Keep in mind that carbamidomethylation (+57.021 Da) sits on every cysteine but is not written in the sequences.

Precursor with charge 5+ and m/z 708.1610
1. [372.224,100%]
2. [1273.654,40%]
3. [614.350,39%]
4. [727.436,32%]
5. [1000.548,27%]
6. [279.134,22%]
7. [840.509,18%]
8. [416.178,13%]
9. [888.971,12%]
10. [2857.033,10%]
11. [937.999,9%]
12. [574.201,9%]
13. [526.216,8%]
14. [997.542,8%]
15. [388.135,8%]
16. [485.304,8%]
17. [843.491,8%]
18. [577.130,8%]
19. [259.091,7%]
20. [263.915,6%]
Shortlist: {"[Acetyl]-SEEDAVKFSSAEVQLVLHATEDHDKVLAAVEK": "60%"}
Assignments: 938.00 y17^2 | 259.09 b2 | 388.14 b3 | 574.20 b5 | 840.51 y8-NH3

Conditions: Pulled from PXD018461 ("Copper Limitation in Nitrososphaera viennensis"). Sample species: Nitrososphaera viennensis EN76. Conditions of this sample: strain: EN76; material: cells; treatment: copper limitation (TETA chelator); time: 13 days; extract: TRIzol protein extract. Enzyme: trypsin. MS instrument: Q Exactive Plus. Processing: isotope clusters collapsed and converted to charge 1; other peaks left as measured.